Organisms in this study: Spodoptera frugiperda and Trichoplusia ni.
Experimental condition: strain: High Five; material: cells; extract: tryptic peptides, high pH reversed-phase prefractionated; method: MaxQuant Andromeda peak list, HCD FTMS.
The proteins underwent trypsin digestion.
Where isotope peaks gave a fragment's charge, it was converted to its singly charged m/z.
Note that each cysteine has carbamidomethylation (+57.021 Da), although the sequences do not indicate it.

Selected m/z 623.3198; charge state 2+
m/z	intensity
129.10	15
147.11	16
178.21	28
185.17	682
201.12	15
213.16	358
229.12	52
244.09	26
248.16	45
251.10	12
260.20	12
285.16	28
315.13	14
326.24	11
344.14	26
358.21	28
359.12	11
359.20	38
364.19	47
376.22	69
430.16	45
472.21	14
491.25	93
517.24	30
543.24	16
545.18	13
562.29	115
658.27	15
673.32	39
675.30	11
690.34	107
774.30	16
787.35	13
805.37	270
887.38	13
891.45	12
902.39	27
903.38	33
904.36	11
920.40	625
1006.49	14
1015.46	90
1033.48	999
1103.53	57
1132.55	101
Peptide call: LVIDDQADQTK (confident, 99%)
Mods: none
Elemental formula: C52H88N14O21
Monoisotopic mass: 1244.6248 Da
Error: +0.2 ppm
Share of listed intensity explained: 91%
Source protein: RWD domain-containing protein 4 (LOC113508826, A0A7E5X5K9)
Protein's organism: Trichoplusia ni
Observed mass: 1244.625 Da
Order not shown by the fragments: none
Fragment ions:
mz,ion
129.10,y1-H2O
147.11,y1
185.17,a2
201.12,internal ID-CO
213.16,b2
229.12,internal ID
244.09,internal DQ
248.16,y2
315.13,internal DQA
326.24,b3
344.14,internal IDD
358.21,y3-H2O
359.12,internal DDQ
359.20,y3-NH3
376.22,y3
430.16,internal DDQA
472.21,internal IDDQ
491.25,y4
517.24,y9++
562.29,y5
673.32,y6-NH3
690.34,y6
805.37,y7
902.39,y8-H2O
903.38,y8-NH3
920.40,y8
1033.48,y9
1132.55,y10